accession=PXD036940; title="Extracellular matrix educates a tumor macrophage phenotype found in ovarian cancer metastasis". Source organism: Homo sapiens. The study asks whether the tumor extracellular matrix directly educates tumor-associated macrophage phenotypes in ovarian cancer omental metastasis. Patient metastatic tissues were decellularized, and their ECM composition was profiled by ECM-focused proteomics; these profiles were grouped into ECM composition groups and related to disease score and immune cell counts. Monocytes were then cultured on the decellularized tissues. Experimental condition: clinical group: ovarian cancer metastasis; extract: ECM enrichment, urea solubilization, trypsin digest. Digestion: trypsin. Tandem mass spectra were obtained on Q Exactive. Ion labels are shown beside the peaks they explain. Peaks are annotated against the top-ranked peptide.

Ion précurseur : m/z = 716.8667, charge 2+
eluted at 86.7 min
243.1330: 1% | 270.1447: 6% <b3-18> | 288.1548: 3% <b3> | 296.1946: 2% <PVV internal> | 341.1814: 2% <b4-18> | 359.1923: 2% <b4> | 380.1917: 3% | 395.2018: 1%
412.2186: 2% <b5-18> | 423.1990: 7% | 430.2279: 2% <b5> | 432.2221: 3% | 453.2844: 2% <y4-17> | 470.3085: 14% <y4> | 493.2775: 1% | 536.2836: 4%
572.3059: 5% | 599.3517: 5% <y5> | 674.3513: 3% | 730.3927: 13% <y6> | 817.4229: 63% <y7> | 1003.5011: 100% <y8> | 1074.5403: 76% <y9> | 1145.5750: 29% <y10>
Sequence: SSLAAWSMEPVVR
Posterior probability: 99%
Close rivals: nothing close
PTMs: none | Monoisotopic mass: 1431.7180 Da | Precursor error: +0.6 ppm | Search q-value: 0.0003 | From protein: Perilipin-1 (PLIN1, O60240) | Protein positions: 66-78 | Termini: one end was not made by the enzyme | Stretches of unproven order: S1-L3, P10-R13